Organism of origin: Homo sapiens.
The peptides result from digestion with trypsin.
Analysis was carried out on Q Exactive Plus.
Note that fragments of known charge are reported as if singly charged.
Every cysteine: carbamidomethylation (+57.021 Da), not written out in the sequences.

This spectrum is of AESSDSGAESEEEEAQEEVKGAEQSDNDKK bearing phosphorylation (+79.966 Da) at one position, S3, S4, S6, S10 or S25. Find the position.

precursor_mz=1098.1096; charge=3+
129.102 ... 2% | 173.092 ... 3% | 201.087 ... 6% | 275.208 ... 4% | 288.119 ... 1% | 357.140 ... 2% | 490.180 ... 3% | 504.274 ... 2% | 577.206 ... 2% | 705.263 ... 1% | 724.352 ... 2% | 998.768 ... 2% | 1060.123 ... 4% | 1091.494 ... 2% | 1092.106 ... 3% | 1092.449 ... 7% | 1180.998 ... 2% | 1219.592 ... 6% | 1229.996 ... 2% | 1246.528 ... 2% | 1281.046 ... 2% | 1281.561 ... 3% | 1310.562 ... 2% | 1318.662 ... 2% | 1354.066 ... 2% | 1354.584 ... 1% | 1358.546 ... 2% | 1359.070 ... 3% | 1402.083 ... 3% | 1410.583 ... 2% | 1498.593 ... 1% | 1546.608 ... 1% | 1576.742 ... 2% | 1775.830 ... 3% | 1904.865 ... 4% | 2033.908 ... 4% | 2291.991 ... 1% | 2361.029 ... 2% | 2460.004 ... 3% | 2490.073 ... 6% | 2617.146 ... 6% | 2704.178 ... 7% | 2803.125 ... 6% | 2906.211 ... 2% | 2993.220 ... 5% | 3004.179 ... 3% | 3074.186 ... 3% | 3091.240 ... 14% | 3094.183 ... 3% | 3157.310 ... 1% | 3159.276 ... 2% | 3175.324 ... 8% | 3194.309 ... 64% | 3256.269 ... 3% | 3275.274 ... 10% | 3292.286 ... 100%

S10 is the site: AESSDSGAES(ph)EEEEAQEEVKGAEQSDNDKK. Evidence: b6 at 577.206, y21++ at 1229.996 and y24++ at 1358.546. Fits S10. Does not fit S6. Checked against b5 at 490.180, y25++ at 1402.083 and y25 at 2803.125: S10 fits, no fit for S4. Modification at S10 explains b5 at 490.180, y25++ at 1402.083 and y25 at 2803.125; modification at S3 does not.

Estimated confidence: 0.98
Labelled peaks:
p	3292.286
p-NH3+++	1092.449
y22-H3PO4	2490.073
y25	2803.125
y11	1219.592
b2	201.087
y17	1904.865
y18	2033.908
y2	275.208
a2	173.092
y16	1775.830
p-H2O+++	1092.106
y25++	1402.083
b5	490.180
y28-H2O	3074.186
y14	1576.742
y21-H3PO4	2361.029
y24++	1358.546
y21++	1229.996
y4	504.274
y12	1318.662
y1-H2O	129.102
y21-H3PO4++	1180.998
y10	1091.494
b4-H2O	357.140
b6	577.206
y26-H3PO4++	1410.583
y23-H3PO4++	1281.046
y13++	724.352
b8	705.263
b3	288.119
y20	2291.991
y28++	1546.608